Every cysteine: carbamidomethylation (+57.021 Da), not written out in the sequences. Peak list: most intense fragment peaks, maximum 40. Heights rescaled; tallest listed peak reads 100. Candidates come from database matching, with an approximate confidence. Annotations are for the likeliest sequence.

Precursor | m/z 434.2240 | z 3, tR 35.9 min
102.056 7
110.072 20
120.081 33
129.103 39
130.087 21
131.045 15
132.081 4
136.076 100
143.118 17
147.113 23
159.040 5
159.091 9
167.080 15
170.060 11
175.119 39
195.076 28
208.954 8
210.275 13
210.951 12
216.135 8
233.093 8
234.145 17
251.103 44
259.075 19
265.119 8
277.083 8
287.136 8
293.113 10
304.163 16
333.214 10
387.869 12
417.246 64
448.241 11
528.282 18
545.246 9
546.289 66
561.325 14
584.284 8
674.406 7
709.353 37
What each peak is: 102.056: a1, 110.072: Imm-H, 129.103: y1-18, 130.087: y1-17, 147.113: y1, 216.135: y2-18, 234.145: y2, 259.075: b2-18, 277.083: b2, 333.214: y3, 448.241: y4, 561.325: y5, 674.406: y6
Top hit: EM(ox)VNHIIDVSK
Confidence in the match: almost certain
Could also be: -
Mods: oxidation on M2 | Mass error: +0.7 ppm | Intensity explained: 25% | From protein: Bifunctional protein GlmU (glmU, Q181B4) | Residues: 31-41 | Taxon: Clostridioides difficile | Neutral mass: 1299.650 Da

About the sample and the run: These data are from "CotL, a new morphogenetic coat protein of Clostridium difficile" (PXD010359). Sampled organism(s): Clostridioides difficile 630. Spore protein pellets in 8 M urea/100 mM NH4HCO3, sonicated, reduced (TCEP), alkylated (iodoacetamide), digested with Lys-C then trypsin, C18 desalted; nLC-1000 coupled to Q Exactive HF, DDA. Recorded for this sample: strain: 630; material: spores; extract: total spore proteins, urea 8 M. For digestion, trypsin was used. Acquired on Q Exactive HF with HCD.